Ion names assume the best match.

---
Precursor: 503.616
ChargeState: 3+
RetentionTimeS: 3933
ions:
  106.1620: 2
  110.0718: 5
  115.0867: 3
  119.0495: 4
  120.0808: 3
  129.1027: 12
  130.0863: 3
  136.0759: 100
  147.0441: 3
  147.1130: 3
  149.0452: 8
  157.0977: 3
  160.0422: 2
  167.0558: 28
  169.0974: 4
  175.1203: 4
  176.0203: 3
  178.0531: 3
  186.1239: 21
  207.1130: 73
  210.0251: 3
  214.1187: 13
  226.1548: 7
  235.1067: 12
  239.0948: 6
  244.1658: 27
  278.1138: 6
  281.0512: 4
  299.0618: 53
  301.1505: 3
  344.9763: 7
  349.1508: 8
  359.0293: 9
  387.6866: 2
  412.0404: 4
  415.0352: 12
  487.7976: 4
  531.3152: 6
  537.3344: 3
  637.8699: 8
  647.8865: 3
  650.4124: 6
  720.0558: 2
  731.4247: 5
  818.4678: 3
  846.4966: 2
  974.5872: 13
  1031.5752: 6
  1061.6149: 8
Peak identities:
136.0759,immonium Y
207.1130,a2
244.1658,y2
186.1239,int(NV-CO)
214.1187,int(NV)
974.5872,y8
235.1067,b2
129.1027,y1-H2O
349.1508,b3
637.8699,y11++
1061.6149,y9
226.1548,y2-H2O
650.4124,y5
531.3152,y9++
278.1138,int(YN)
110.0718,immonium H
487.7976,y8++
130.0863,y1-NH3
301.1505,int(NVS)
147.1130,y1
Peptide candidates:
#1 AYNVSPNLLRHPK - almost certain, 99%
Modified residues: none | Formula: C68H109N21O18 | Intensity explained: 63% | Bond coverage: 7 of 12 | Species: Leishmania tarentolae | Precursor neutral mass: 1507.826 Da | Order taken from the database: A1-Y2, P6-L8, L9-H11

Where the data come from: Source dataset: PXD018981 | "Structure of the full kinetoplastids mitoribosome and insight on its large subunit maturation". Species listed for the study: Leishmania tarentolae and Trypanosoma cruzi cruzi. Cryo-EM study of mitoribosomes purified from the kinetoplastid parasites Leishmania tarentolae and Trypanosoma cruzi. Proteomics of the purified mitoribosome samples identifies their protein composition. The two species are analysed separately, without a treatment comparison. Proteolysis was carried out with trypsin. Spectra from Q Exactive.